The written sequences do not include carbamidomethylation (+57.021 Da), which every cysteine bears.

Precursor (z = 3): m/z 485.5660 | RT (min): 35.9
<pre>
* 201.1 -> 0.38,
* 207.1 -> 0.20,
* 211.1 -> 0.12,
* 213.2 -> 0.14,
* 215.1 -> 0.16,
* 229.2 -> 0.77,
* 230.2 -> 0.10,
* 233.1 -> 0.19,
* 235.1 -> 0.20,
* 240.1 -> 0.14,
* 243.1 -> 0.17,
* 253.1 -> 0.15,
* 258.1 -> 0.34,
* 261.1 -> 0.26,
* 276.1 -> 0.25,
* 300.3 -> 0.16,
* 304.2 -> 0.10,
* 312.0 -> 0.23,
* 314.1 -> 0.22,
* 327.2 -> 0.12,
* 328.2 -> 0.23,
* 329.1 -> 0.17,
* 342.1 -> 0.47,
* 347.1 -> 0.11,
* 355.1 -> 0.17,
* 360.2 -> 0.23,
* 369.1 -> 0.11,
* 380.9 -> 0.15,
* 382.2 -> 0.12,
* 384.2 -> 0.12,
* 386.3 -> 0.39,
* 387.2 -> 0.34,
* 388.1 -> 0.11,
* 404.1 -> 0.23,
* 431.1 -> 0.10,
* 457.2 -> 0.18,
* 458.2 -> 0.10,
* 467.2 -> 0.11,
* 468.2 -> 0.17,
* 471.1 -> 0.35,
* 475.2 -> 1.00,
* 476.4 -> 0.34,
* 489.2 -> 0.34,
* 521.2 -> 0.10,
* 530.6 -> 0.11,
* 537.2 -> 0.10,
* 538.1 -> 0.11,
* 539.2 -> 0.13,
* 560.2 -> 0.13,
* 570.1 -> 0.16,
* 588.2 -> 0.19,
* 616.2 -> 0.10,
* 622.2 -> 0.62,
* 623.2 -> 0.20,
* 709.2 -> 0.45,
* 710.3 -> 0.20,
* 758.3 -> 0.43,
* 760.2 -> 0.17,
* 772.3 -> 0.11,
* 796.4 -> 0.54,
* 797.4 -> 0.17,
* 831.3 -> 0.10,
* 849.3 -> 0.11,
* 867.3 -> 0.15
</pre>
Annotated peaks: 276.1 [y2], 404.1 [y3], 475.2 [y4], 622.2 [y5], 709.2 [y6], 355.1 [y6^2+], 796.4 [y7], 261.1 [b2], 360.2 [b3], 489.2 [b4], 588.2 [b5], 457.2 [y4-18], 342.1 [b3-18], 471.1 [b4-18], 233.1 [a2], 623.2 [y5 iso1], 710.3 [y6 iso1], 797.4 [y7 iso1]
Candidates, best first: {"EMVEVASSFAQEK": "near certain, 99%"}
Modified residues: none
Elemental formula: C62H99N15O23S
Calculated monoisotopic mass: 1453.6759 Da
Protein: Uncharacterized methyltransferase YcgJ (ycgJ, O31474)
Observed mass: 1453.676 Da

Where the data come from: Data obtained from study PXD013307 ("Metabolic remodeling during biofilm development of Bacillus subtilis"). The specimen is from Bacillus subtilis subsp. subtilis NCIB 3610 = ATCC 6051 = DSM 10. Experimental condition: strain: NCIB 3610; material: pellicle biofilm cells; time: 28 h. Protease: trypsin. The technique used to fragment the peptides was HCD. Low-resolution MS/MS; allow 0.5 m/z on fragment masses.